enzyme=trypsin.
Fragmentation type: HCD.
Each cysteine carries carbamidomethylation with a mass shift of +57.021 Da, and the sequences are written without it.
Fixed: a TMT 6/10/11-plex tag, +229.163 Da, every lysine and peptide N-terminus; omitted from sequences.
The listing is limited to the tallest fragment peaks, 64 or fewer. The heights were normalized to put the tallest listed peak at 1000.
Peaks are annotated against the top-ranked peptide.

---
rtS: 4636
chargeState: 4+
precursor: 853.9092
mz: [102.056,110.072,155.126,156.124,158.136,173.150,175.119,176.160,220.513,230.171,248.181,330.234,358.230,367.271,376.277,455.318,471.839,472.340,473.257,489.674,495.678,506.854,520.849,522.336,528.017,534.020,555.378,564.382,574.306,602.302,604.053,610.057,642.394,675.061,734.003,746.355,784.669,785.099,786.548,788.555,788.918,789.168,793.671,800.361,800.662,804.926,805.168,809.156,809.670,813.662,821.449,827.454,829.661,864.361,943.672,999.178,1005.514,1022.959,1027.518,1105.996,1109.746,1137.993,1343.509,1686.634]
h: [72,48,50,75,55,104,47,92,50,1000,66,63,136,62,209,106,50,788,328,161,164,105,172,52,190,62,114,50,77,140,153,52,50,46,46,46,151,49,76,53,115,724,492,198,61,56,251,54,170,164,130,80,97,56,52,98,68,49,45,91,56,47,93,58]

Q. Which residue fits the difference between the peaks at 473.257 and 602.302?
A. Peak-to-peak difference 129.045; matches glutamate (E), residue mass 129.043.

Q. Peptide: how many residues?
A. It has 20 residues.

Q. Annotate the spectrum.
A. 102.056 is E immonium, 230.171 is tag ion, 330.234 is a1, 358.230 is b1, 367.271 is y2 2+, 376.277 is y1, 472.340 is y4 2+, 473.257 is b2, 506.854 is y5-H3PO4 2+, 522.336 is y7 3+, 555.378 is y6-H3PO4 2+, 574.306 is a3, 602.302 is b3, 675.061 is y11 3+, 734.003 is y7-H3PO4 2+, 800.361 is b5-CH4SO, 864.361 is b5, 943.672 is y4, 1109.746 is y6-H3PO4

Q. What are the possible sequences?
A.
  QDEM(ox)DES(ph)DDDLDDKPS(ph)PIKK (prob. 99%)